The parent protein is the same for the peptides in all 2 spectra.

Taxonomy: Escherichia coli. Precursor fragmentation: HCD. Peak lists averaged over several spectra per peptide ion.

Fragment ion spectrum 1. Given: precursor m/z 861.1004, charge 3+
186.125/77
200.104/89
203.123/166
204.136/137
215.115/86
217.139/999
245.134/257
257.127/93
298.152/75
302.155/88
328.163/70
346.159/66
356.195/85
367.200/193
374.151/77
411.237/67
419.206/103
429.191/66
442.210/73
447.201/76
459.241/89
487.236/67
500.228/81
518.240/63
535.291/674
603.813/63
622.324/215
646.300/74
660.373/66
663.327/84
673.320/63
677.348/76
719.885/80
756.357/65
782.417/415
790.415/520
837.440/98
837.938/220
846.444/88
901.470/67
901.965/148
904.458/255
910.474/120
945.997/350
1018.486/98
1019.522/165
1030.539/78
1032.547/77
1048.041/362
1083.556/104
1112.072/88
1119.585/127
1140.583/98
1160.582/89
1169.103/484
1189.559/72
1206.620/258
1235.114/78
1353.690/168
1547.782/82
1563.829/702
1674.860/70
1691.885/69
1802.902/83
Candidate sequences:
1) LMGGGAGFAQQPLFSSKNPASPAYGK [0.99]
Explained peaks: [(217.139, "a2"), (1563.829, "y15"), (535.291, "y5"), (790.415, "y8"), (1169.103, "y24²⁺"), (782.417, "y15²⁺"), (1048.041, "y20²⁺"), (945.997, "y18²⁺"), (1206.620, "y12"), (245.134, "b2"), (904.458, "y9"), (837.938, "y16-NH3²⁺"), (622.324, "y6"), (367.200, "y3"), (1353.690, "y13"), (1019.522, "y19²⁺"), (901.965, "y17-NH3²⁺"), (204.136, "y2"), (1119.585, "y11"), (910.474, "y17²⁺"), (1083.556, "y21²⁺"), (1018.486, "b11"), (837.440, "y16-H2O²⁺"), (1140.583, "y23²⁺"), (257.127, "internal QQ"), (459.241, "a6"), (200.104, "internal AQ"), (1160.582, "y24-NH3²⁺"), (1112.072, "y22²⁺"), (302.155, "b3"), (846.444, "y16²⁺"), (1032.547, "y10"), (186.125, "y2-H2O"), (677.348, "y13²⁺"), (1674.860, "y16-NH3"), (328.163, "internal AQQ"), (1691.885, "y16"), (487.236, "b6"), (901.470, "y17-H2O²⁺"), (411.237, "internal KNPA"), (660.373, "internal PLFSSK"), (603.813, "y12²⁺"), (673.320, "b8-H2O")]

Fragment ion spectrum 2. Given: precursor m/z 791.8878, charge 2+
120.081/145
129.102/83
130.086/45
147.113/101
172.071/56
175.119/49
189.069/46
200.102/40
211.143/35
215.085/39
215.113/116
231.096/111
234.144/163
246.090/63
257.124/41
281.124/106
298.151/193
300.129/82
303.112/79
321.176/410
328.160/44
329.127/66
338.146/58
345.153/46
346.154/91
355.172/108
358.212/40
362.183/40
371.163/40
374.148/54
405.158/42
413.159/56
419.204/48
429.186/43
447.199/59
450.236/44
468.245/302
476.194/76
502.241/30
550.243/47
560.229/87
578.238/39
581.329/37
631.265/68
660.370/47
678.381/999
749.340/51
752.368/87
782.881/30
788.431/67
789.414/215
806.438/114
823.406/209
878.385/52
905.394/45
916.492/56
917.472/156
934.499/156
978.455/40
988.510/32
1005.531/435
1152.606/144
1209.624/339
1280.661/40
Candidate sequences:
1) MGGGAGFAQQPLFSSK [0.99]
Explained peaks: [(678.381, "y6"), (1005.531, "y9"), (321.176, "y3"), (1209.624, "y11"), (468.245, "y4"), (789.414, "y7-NH3"), (234.144, "y2"), (934.499, "y8"), (917.472, "y8-NH3"), (120.081, "imm F"), (1152.606, "y10"), (806.438, "y7"), (147.113, "y1"), (346.154, "a5"), (560.229, "b7-H2O"), (129.102, "y1-H2O"), (303.112, "b4"), (631.265, "b8-H2O"), (788.431, "y7-H2O"), (246.090, "b3"), (172.071, "internal GGG"), (413.159, "b6-H2O"), (916.492, "y8-H2O"), (374.148, "b5"), (660.370, "y6-H2O"), (550.243, "a7"), (189.069, "b2"), (130.086, "y1-NH3"), (905.394, "b10"), (328.160, "internal AQQ"), (450.236, "y4-H2O"), (257.124, "internal QQ"), (200.102, "internal AQ"), (358.212, "internal PLF"), (1280.661, "y12"), (578.238, "b7"), (581.329, "y5"), (211.143, "internal PL"), (988.510, "y9-NH3"), (782.881, "prec-H2O²⁺")]

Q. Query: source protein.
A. UPF0441 protein YgiB (ygiB, P0ADT2).

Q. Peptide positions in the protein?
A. LMGGGAGFAQQPLFSSKNPASPAYGK (134-159), MGGGAGFAQQPLFSSK (135-150).

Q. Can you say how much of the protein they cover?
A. The sequence coverage is 26 of 223 residues, equal to 12%.